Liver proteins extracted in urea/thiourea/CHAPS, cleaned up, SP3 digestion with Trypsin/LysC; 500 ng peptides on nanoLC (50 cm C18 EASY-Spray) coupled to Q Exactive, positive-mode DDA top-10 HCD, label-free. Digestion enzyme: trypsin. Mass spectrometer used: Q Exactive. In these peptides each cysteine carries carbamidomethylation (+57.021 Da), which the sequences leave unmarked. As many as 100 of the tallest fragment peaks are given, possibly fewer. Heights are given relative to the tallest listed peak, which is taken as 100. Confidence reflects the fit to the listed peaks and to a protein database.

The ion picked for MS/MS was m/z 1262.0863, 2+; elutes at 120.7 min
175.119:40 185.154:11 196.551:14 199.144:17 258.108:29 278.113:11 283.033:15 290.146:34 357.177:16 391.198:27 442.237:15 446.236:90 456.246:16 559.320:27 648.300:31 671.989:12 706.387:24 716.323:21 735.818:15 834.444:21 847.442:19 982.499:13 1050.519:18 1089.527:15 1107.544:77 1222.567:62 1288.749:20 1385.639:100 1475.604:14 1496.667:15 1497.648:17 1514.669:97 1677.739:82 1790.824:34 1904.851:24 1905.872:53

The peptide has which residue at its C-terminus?
Residue: arginine (R).

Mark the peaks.
1385.639 y12, 1514.669 y13, 446.236 y4, 1677.739 y14, 1107.544 y10, 1222.567 y11, 175.119 y1, 290.146 y2, 1790.824 y15, 258.108 int. EQ, 391.198 int. YNL, 559.320 y5, 706.387 y6, 1904.851 y16, 716.323 b7-NH3, 834.444 y7, 1050.519 y9, 1497.648 y13-NH3, 199.144 b2, 357.177 int. VAGE, 456.246 b5, 1496.667 y13-H2O, 1089.527 y10-H2O, 278.113 int. YN

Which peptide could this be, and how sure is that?
VVAGEYNLYEYDGSEQFIGVDR [0.99]

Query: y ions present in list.
y1, y2, y4, y5, y6, y7, y9, y10, y11, y12, y13, y14, y15 and y16.

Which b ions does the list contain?
b2 and b5.

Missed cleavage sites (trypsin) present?
It has none.